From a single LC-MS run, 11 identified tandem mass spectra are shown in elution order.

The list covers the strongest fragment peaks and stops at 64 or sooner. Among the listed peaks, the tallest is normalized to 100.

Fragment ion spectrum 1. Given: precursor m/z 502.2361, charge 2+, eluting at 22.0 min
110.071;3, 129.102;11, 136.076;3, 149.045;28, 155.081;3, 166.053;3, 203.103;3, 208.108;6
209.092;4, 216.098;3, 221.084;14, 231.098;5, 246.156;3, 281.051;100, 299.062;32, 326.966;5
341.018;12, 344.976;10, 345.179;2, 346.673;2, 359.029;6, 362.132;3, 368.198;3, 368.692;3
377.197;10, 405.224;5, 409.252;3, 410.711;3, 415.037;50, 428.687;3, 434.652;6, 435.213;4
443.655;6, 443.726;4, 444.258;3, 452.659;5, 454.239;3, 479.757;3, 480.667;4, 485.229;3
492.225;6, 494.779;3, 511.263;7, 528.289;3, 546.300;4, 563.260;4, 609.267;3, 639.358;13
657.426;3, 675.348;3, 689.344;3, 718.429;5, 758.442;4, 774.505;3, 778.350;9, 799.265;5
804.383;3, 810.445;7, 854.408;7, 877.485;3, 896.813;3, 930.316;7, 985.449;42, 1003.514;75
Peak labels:
377.197	y3 +ARM
492.225	y4 +D
563.260	y5 +A
778.350	y7 +SQ
854.408	b8
208.108	b2-H2O
209.092	b2-NH3
609.267	b6-H2O
Suggested sequence: QPSQADARM [0.90]
Modified residues: none
Explained intensity: 8%
Protein: tRNA (guanine(26)-N(2))-dimethyltransferase (TRMT1, Q9NXH9)

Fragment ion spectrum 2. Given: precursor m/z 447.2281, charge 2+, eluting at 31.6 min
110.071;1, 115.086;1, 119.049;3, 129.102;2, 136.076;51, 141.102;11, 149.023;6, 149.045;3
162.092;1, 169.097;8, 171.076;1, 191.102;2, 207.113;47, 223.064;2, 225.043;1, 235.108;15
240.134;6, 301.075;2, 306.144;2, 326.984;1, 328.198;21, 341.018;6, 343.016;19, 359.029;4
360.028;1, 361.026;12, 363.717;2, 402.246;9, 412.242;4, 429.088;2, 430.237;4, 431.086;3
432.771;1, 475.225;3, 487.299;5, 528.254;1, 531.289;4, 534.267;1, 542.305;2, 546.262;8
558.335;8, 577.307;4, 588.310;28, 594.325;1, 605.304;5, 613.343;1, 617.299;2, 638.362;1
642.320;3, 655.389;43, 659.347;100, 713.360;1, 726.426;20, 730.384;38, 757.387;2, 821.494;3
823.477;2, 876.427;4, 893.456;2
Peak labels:
402.246	y3 +NRL
531.289	y4 +E
588.310	y5 +G
659.347	y6 +A
730.384	y7 +A
235.108	b2 +YA
306.144	b3 +A
642.320	y6-NH3
713.360	y7-NH3
207.113	a2
136.076	immonium Y
Suggested sequence: YAAGENRL [0.99]
Modified residues: none
Explained intensity: 54%
Protein: Annexin A11 (ANXA11, P50995)
Further peaks fit a co-eluting peptide: APAPAAQRL (2+, m/z 447.76): b2 169.097, b3 240.134, y4 487.299, y5 558.335, y6 655.389, y7 726.426, y8 823.477

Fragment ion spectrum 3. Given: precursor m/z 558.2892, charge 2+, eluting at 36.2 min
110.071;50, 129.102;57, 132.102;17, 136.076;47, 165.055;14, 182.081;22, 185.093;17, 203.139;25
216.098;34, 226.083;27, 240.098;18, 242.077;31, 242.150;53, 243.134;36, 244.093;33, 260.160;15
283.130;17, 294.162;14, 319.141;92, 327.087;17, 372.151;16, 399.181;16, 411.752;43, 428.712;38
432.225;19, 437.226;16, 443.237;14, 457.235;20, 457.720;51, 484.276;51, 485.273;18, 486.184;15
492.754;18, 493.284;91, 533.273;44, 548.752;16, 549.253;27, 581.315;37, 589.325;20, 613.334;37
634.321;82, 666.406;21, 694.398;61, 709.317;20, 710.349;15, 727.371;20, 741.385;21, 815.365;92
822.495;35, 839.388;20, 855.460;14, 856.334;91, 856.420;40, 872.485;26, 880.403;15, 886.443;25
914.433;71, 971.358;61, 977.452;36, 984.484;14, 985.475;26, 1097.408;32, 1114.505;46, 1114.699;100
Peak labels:
132.102	y1 +L
260.160	y2 +Q
872.485	y7
244.093	b2 +NE
485.273	b4 +KI
613.334	b5 +Q
727.371	b6 +N
856.420	b7 +E
428.712	b7^2
984.484	b8 +Q
242.150	y2-H2O
243.134	y2-NH3
855.460	y7-NH3
492.754	y8-NH3^2
226.083	b2-H2O
710.349	b6-NH3
839.388	b7-NH3
216.098	a2
Suggested sequence: NEKIQNEQL [0.99]
Modified residues: none
Explained intensity: 21%
Protein: Nucleoprotein TPR (TPR, P12270)

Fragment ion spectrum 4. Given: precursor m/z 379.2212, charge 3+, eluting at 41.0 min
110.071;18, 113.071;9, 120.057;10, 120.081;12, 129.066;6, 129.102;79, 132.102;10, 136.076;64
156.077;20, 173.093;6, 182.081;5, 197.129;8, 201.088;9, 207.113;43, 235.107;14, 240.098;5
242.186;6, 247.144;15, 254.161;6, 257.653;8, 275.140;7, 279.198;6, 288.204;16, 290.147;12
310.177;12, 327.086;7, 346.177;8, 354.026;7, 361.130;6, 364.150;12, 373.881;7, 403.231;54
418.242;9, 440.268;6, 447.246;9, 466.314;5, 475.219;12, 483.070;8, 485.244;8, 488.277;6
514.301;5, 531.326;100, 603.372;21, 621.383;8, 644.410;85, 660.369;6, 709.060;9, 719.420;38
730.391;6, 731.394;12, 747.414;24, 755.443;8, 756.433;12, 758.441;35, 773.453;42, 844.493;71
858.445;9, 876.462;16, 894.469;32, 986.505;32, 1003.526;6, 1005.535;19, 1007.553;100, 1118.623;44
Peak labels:
132.102	y1 +L
288.204	y2 +R
403.231	y3 +D
531.326	y4 +K
644.410	y5 +L
773.453	y6 +E
844.493	y7 +A
1007.553	y8 +Y
514.301	y4-NH3
257.653	y4-NH3^2
755.443	y6-H2O
756.433	y6-NH3
275.140	b2-NH3
346.177	b3-NH3
475.219	b4-NH3
173.093	int(AE-CO)
201.088	int(AE)
207.113	int(YA-CO)
235.107	int(YA)
242.186	int(LK)
364.150	int(YAE)
136.076	immonium Y
Suggested sequence: KYAELKDRL [0.99]
Modified residues: none
Explained intensity: 53%
Protein: Laminin subunit beta-3 (LAMB3, Q13751)

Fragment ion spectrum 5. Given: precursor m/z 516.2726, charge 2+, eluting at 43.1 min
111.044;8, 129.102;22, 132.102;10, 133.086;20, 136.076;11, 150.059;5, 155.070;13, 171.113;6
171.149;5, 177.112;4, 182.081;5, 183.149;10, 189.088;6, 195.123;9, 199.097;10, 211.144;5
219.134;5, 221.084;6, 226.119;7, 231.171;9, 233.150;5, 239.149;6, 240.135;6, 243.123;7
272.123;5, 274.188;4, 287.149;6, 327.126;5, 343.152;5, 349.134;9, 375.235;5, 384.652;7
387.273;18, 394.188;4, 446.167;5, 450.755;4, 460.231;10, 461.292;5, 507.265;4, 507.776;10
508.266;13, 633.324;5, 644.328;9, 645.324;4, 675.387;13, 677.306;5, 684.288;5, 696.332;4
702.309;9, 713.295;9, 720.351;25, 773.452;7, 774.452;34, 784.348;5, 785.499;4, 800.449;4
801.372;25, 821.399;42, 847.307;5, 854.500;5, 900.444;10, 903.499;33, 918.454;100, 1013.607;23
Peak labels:
132.102	y1 +L
375.235	y3 +SR
633.324	y5 +EE
720.351	y6 +S
821.399	y7 +T
918.454	y8 +P
211.144	b2 +LP
900.444	b8
183.149	a2
507.265	prec-H2O^2
Suggested sequence: LPTSEESRL [0.99]
Modified residues: none
Explained intensity: 31%
Protein: Zinc finger protein 609 (ZNF609, O15014)

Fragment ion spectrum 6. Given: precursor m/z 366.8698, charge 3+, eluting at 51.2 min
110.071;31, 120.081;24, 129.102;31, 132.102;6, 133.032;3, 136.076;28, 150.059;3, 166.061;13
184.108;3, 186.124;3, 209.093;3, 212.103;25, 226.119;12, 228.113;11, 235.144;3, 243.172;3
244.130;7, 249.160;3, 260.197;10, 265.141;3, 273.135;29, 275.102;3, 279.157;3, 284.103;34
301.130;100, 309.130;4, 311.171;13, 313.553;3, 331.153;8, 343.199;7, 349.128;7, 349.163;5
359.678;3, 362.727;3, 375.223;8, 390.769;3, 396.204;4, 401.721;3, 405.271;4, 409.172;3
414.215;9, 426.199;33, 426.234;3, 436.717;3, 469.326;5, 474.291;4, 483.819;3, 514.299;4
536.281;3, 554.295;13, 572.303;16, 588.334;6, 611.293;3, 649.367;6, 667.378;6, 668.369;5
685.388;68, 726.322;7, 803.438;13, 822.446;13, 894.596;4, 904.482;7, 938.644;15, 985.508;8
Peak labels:
132.102	y1 +L
260.197	y2 +K
375.223	y3 +D
474.291	y4 +V
588.334	y5 +N
685.388	y6 +P
343.199	y6^2
822.446	y7 +H
985.508	y8 +Y
414.215	b3 +IYH
243.172	y2-NH3
667.378	y6-H2O
396.204	b3-H2O
249.160	a2
311.171	int(PNV)
349.163	int(HPN)
426.199	int(PNVD)
554.295	int(PNVDK)
110.071	immonium H
136.076	immonium Y
Suggested sequence: IYHPNVDKL [0.99]
Modified residues: none
Explained intensity: 38%

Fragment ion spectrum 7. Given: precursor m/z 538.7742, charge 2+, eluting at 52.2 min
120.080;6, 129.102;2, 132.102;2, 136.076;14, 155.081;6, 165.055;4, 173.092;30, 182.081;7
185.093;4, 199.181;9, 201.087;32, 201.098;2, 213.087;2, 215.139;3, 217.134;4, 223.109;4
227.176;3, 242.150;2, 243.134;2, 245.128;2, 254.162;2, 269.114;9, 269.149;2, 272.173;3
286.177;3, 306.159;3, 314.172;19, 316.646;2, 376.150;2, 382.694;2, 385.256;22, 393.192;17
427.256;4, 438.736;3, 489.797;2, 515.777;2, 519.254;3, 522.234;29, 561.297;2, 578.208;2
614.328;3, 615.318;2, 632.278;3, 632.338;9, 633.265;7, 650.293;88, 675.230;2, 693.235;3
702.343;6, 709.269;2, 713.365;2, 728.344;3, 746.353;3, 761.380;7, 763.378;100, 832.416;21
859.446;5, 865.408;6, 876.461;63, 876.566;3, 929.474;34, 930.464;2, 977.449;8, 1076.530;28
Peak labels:
306.159	y2 +RM
393.192	y3 +S
522.234	y4 +E
650.293	y5 +Q
763.378	y6 +L
876.461	y7 +I
438.736	y7^2
201.087	b2 +AE
314.172	b3 +I
427.256	b4 +L
632.278	y5-H2O
633.265	y5-NH3
316.646	y5-H2O^2
746.353	y6-NH3
173.092	a2
286.177	a3
199.181	int(IL-CO)
215.139	int(EI-CO)
227.176	int(IL)
242.150	int(LQ)
243.134	int(EI)
Suggested sequence: AEILQESRM [0.99]
Modified residues: none
Explained intensity: 62%
Protein: Tubulin-specific chaperone A (TBCA, O75347)
Further peaks fit a co-eluting peptide: DPYSDDPRL (2+, m/z 539.25): y1 132.102, b2 213.087, b3 376.150, y3 385.256, b5 578.208, b6 693.235, y6 702.343, y7 865.408

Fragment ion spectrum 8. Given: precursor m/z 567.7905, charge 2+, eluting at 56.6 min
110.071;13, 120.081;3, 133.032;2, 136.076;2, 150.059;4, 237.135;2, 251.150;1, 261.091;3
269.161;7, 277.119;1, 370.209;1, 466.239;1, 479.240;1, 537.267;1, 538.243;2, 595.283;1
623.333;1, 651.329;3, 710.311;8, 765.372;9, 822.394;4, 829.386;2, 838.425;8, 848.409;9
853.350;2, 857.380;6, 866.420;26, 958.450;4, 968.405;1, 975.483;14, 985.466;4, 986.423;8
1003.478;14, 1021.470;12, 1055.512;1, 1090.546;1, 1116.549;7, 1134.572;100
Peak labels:
269.161	y2 +HL
370.209	y3 +T
538.243	b4
651.329	b5 +I
765.372	b6 +N
866.420	b7 +T
1003.478	b8 +H
251.150	y2-H2O
466.239	y4-H2O
848.409	b7-H2O
985.466	b8-H2O
623.333	a5
838.425	a7
975.483	a8
1134.572	prec
110.071	immonium H
136.076	immonium Y
Suggested sequence: RYMSINTHL [0.99]
Modified residues: none
Explained intensity: 74%
Further peaks fit a co-eluting peptide: HVTQEDFEM (2+, m/z 568.24): y1 150.059, b2 237.135, b5 595.283, b6 710.311, b7 857.380, b8 986.423

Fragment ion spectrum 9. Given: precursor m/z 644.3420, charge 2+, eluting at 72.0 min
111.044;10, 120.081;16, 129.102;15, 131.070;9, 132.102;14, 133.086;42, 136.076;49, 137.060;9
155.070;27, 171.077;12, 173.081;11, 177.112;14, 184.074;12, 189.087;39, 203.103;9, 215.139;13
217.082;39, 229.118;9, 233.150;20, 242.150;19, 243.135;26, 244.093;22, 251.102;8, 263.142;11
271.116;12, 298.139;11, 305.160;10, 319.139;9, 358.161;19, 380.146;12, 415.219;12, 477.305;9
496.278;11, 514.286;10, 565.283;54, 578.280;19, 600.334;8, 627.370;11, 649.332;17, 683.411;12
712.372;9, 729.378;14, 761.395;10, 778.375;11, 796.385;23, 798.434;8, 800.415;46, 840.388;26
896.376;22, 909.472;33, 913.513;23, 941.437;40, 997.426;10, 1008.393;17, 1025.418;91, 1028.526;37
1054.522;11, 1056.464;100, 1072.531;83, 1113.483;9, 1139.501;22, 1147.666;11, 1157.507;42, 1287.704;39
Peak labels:
132.102	y1 +L
600.334	b5
729.378	b6 +E
800.415	b7 +A
1028.526	b9 +ID
242.150	y2-H2O
243.135	y2-NH3
358.161	y3-NH3
203.103	a2
Suggested sequence: TEKQLEAIDQL [0.90]
Modified residues: none
Explained intensity: 13%
Protein: Alpha-actinin-4 (ACTN4, O43707)
Further peaks fit a co-eluting peptide: SEYLRYEDTL (2+, m/z 644.81): b2 217.082, y2 233.150, b3 380.146, b5 649.332, y6 796.385, y7 909.472, b7 941.437, b8 1056.464, y8 1072.531, b9 1157.507

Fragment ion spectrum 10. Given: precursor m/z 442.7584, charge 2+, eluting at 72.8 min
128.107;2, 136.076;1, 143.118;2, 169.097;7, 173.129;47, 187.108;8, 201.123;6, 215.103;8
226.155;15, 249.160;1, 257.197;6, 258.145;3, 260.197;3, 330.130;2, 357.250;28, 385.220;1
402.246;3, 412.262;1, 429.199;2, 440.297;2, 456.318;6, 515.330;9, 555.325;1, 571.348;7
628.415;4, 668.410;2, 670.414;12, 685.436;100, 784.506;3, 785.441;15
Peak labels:
260.197	y2 +KL
357.250	y3 +P
456.318	y4 +V
571.348	y5 +D
670.414	y6 +V
785.441	y7 +D
215.103	b2 +VD
429.199	b4 +VD
187.108	a2
330.130	int(DVD)
Suggested sequence: VDVDVPKL [0.99]
Modified residues: none
Explained intensity: 30%
Protein: Neuroblast differentiation-associated protein AHNAK (AHNAK, Q09666)

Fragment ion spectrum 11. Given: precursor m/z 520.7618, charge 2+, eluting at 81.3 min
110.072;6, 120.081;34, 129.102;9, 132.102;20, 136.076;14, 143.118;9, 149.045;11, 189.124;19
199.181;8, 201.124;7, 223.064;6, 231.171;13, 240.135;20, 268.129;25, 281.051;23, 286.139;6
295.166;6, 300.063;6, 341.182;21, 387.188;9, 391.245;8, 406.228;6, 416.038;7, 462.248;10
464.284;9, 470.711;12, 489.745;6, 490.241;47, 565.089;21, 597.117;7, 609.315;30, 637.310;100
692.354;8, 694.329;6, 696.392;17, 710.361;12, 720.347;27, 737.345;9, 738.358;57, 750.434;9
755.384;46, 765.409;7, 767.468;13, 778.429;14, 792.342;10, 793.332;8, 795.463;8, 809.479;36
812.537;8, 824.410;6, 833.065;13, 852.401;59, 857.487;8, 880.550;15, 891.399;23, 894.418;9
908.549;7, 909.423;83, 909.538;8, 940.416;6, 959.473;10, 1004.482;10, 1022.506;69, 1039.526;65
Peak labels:
132.102	y1 +L
189.124	y2 +G
490.241	b4
637.310	b5 +F
738.358	b6 +T
852.401	b7 +N
909.423	b8 +G
286.139	y3-NH3
387.188	y4-NH3
720.347	b6-H2O
462.248	a4
609.315	a5
710.361	a6
824.410	a7
120.081	immonium F
Suggested sequence: REGFFTNGL [0.99]
Modified residues: none
Explained intensity: 42%
Protein: Profilin-2 (PFN2, P35080)

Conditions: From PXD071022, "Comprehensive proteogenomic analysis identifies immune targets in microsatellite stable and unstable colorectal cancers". The biological material was derived from Homo sapiens. Sample details: material: primary tumor tissue (large intestine); clinical group: colorectal adenocarcinoma; extract: HLA class I peptides (W6/32 immunoprecipitation). Prep note: protease digestion skipped. Mass spectrometer used: Orbitrap Ascend.